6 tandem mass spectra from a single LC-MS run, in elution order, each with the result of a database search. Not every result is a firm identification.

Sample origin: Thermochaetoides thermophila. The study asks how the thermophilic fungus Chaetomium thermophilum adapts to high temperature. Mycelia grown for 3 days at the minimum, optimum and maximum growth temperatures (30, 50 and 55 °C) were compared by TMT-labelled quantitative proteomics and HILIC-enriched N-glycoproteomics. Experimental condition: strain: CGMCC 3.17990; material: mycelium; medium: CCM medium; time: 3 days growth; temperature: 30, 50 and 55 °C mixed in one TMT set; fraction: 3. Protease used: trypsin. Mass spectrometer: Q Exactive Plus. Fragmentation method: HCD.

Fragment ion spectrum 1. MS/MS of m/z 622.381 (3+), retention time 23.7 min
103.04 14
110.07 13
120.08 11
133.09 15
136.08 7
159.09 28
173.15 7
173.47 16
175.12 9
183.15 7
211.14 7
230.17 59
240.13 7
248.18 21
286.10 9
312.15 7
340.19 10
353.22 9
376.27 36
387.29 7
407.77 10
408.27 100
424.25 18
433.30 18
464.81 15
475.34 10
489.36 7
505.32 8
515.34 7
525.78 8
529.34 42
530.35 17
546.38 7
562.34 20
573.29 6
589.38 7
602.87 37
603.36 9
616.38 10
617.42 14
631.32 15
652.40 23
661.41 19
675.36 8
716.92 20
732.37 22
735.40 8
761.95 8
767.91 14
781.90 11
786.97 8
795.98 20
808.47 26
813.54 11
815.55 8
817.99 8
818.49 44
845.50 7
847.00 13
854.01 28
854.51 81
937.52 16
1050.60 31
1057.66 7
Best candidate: [TMT6plex]-LK[TMT6plex]DIEFVE[Carbamidomethyl]K[TMT6plex] (highly likely, 90%)
Mods: a TMT 6/10/11-plex tag on the N-terminus, a TMT 6/10/11-plex tag on K2, carbamidomethylation on E8 and a TMT 6/10/11-plex tag on K9
Explained intensity: 41%
Precursor neutral mass: 1864.121 Da
Fragment annotation: 376.27 y1 +K[TMT6plex], 562.34 y2 +E[Carbamidomethyl], 661.41 y3 +V, 808.47 y4 +F, 937.52 y5 +E, 1050.60 y6 +I, 761.95 y8²⁺ +K[TMT6plex]D, 408.27 b3²⁺ +[TMT6plex]-LK[TMT6plex]D, 464.81 b4²⁺ +I, 1057.66 b5 +E, 529.34 b5²⁺, 602.87 b6²⁺ +F, 652.40 b7²⁺ +V, 616.38 parent-H2O³⁺, 120.08 imm F, 230.17 whole tag

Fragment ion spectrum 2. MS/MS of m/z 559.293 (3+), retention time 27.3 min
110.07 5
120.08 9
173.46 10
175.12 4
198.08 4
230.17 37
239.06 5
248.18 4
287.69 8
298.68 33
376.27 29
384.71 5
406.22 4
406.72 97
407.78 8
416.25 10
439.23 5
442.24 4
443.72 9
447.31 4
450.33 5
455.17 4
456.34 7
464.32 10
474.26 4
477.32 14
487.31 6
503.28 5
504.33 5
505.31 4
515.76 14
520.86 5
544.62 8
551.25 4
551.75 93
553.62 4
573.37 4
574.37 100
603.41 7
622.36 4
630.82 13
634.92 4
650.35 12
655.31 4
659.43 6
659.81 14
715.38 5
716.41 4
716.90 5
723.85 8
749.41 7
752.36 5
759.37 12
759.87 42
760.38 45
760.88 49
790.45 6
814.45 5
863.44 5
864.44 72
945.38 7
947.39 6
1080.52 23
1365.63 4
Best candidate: [TMT6plex]-WSFVDTDPTK[TMT6plex], carrying a sodium ion in place of a proton (+21.982 Da) at an undetermined site (highly likely, 90%)
Precursor neutral mass: 1674.857 Da
Fragment annotation: 376.27 y1 +K[TMT6plex], 477.32 y2 +T, 574.37 y3 +P, 287.69 y3²⁺, 406.72 y5²⁺ +TD[Cation:Na], 630.82 y9²⁺, 416.25 b1 +[TMT6plex]-W, 503.28 b2 +S, 650.35 b3 +F, 749.41 b4 +V, 864.44 b5 +D, 622.36 a3, 120.08 imm F, 230.17 whole tag

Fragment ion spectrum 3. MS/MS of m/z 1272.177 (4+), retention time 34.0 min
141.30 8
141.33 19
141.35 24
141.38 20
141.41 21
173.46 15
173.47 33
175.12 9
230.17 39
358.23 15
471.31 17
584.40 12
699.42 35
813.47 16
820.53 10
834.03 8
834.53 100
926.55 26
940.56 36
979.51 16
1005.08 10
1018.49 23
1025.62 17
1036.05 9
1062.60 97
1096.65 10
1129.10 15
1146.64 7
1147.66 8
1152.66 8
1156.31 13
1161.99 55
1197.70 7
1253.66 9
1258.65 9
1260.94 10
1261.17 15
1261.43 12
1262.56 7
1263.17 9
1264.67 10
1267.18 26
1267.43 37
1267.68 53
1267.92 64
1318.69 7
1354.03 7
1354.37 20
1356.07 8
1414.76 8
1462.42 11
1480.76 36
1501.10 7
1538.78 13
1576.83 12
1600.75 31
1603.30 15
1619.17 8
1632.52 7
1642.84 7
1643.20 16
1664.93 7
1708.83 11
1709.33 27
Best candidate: [TMT6plex]-QLLDNLVATIK[TMT6plex]PDEDPASATFESVLK[TMT6plex]PQIEDENQASLSNR isolated at M+2 (almost certain, 99%)
Mods: a TMT 6/10/11-plex tag on the N-terminus, a TMT 6/10/11-plex tag on K11 and a TMT 6/10/11-plex tag on K26
Explained intensity: 63%
Precursor neutral mass: 5084.679 Da (M+2 peak)
Fragment annotation: 175.12 y1 +R, 1018.49 y9, 1262.56 y11 +ED, 1600.75 y14 +PQI, 979.51 y15²⁺ +K[TMT6plex], 1036.05 y16²⁺ +L, 1129.10 y18²⁺ +SV, 1480.76 y25²⁺, 1708.83 y29²⁺, 1258.65 y30³⁺ +K[TMT6plex], 1462.42 y36³⁺, 358.23 b1 +[TMT6plex]-Q, 471.31 b2 +L, 584.40 b3 +L, 699.42 b4 +D, 813.47 b5 +N, 926.55 b6 +L, 1025.62 b7 +V, 1096.65 b8 +A, 1197.70 b9 +T, 834.53 b11²⁺ +IK[TMT6plex], 940.56 b13²⁺ +PD, 1005.08 b14²⁺ +E, 1062.60 b15²⁺ +D, 1146.64 b17²⁺ +PA, 1161.99 b26³⁺, 1356.07 b31³⁺, 1267.68 b20-NH3²⁺, 1267.43 parent-NH3⁴⁺, 230.17 whole tag, 1709.33 y29²⁺+i

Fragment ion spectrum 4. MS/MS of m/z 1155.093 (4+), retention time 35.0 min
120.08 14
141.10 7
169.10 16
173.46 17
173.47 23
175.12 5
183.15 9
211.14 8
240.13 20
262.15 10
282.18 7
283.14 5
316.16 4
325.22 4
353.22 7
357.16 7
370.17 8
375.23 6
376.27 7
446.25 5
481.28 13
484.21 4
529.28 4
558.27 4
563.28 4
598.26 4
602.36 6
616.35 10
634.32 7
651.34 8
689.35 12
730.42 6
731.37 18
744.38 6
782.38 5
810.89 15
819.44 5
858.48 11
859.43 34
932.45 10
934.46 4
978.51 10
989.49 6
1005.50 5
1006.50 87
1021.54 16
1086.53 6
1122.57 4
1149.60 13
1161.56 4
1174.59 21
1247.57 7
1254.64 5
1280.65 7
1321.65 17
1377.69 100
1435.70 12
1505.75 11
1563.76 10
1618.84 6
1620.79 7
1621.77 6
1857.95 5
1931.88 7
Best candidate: [TMT6plex]-TDGIDQFPAFNQGPLFNP[Oxidation]ANSPLAPAALQPMQYQQNLLSR isolated at M+2 (less likely, 30%); or [TMT6plex]-TDGIDQFPAFNQGPLFNPANSP[Oxidation]LAPAALQPMQYQQNLLSR isolated at M+2 (less likely, 30%); or [TMT6plex]-TDGIDQFPAFNQGP[Oxidation]LFNPANSPLAPAALQPMQYQQNLLSR isolated at M+2 (less likely, 25%); or [TMT6plex]-TDGIDQFPAFNQGPLFNPANSPLAP[Oxidation]AALQPMQYQQNLLSR isolated at M+2 (less likely, 5%)
Same sequence; the site is what is uncertain.
Precursor neutral mass: 4616.343 Da (M+2 peak)
Fragment annotation for the first candidate: 175.12 y1 +R, 262.15 y2 +S, 375.23 y3 +L, 602.36 y5 +NL, 730.42 y6 +Q, 858.48 y7 +Q, 1021.54 y8 +Y, 1149.60 y9 +Q, 1280.65 y10 +M, 1377.69 y11 +P, 689.35 y11²⁺, 1505.75 y12 +Q, 1618.84 y13 +L, 1857.95 y16 +PAA, 446.25 b2 +[TMT6plex]-TD, 616.35 b4 +GI, 731.37 b5 +D, 859.43 b6 +Q, 1006.50 b7 +F, 1174.59 b9 +PA, 1321.65 b10 +F, 1435.70 b11 +N, 1563.76 b12 +Q, 1620.79 b13 +G, 744.38 y12-H2O²⁺, 1086.53 b8-NH3, 978.51 a7, 141.10 internal-PA-CO, 169.10 internal-PA, 183.15 internal-PL-CO, 211.14 internal-PL, 240.13 internal-APA, 282.18 internal-PLA, 283.14 internal-QGP, 316.16 internal-FPA, 353.22 internal-LAPA, 357.16 internal-QPM, 370.17 internal-ANSP, 481.28 internal-PAALQ, 558.27 internal-PAFNQ, 120.08 imm F

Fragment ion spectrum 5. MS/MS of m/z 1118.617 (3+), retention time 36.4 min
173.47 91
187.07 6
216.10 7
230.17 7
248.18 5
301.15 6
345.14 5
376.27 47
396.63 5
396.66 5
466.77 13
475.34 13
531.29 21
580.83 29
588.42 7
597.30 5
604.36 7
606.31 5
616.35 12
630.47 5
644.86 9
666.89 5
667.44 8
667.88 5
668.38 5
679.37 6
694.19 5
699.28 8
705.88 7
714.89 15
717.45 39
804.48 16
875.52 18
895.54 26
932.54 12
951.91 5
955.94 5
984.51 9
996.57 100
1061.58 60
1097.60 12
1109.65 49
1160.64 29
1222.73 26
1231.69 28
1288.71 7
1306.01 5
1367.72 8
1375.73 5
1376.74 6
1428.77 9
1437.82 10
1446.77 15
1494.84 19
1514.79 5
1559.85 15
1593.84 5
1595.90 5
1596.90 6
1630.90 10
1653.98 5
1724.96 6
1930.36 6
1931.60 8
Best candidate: [TMT6plex]-DQVPPPTPVALPRFHPQLSDEQVAQ[Deamidated]K[TMT6plex] (less likely, 15%); or [TMT6plex]-DQVPPPTPVALPRFHPQLSDEQ[Deamidated]VAQK[TMT6plex] (less likely, 10%)
Same sequence; the site is what is uncertain.
Precursor neutral mass: 3352.829 Da
Fragment annotation for the first candidate: 376.27 y1 +K[TMT6plex], 932.54 y6, 466.77 y6²⁺, 1375.73 y10, 1097.60 y17²⁺, 1061.58 b8, 1160.64 b9 +V, 1231.69 b10 +A, 679.37 y10-H2O²⁺, 230.17 whole tag, 1376.74 y10+i

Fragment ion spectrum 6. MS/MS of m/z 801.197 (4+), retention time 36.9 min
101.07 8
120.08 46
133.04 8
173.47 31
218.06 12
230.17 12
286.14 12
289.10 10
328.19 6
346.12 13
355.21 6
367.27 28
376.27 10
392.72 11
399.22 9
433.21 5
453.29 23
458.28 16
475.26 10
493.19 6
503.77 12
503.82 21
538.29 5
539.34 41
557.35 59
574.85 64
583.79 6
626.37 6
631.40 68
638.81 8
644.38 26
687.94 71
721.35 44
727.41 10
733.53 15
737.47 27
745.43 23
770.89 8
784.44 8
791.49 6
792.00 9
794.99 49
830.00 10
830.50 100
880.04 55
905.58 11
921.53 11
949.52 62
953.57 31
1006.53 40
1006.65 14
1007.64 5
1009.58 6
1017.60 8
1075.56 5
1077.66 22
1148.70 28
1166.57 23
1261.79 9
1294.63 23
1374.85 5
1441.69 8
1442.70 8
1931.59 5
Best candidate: [TMT6plex]-DLVSTGFGC[Carbamidomethyl]QFVADVLLAATGDK[TMT6plex]K[TMT6plex] isolated at M+2 (almost certain, 99%)
Mods: a TMT 6/10/11-plex tag on the N-terminus, carbamidomethylation on C9, a TMT 6/10/11-plex tag on K23 and a TMT 6/10/11-plex tag on K24
Explained intensity: 85%
Precursor neutral mass: 3200.759 Da (M+2 peak)
Fragment annotation: 376.27 y1 +K[TMT6plex], 733.53 y2 +K[TMT6plex], 367.27 y2²⁺, 905.58 y4 +GD, 453.29 y4²⁺, 503.82 y5²⁺ +T, 1077.66 y6 +A, 539.34 y6²⁺, 1148.70 y7 +A, 574.85 y7²⁺, 1261.79 y8 +L, 631.40 y8²⁺, 687.94 y9²⁺ +L, 737.47 y10²⁺ +V, 794.99 y11²⁺ +D, 830.50 y12²⁺ +A, 880.04 y13²⁺ +V, 953.57 y14²⁺ +F, 1017.60 y15²⁺ +Q, 458.28 b2 +[TMT6plex]-DL, 557.35 b3 +V, 644.38 b4 +S, 745.43 b5 +T, 949.52 b7 +GF, 1006.53 b8 +G, 1166.57 b9 +C[Carbamidomethyl], 1294.63 b10 +Q, 1441.69 b11 +F, 626.37 b4-H2O, 727.41 b5-H2O, 784.44 b6-H2O, 921.53 a7, 218.06 internal-GC[Carbamidomethyl], 286.14 internal-VAD, 289.10 internal-C[Carbamidomethyl]Q, 328.19 internal-DVL, 346.12 internal-GC[Carbamidomethyl]Q, 399.22 internal-ADVL, 433.21 internal-FVAD, 493.19 internal-FGC[Carbamidomethyl]Q, 101.07 imm Q, 120.08 imm F, 133.04 imm C(cam), 230.17 whole tag, 1442.70 b11+i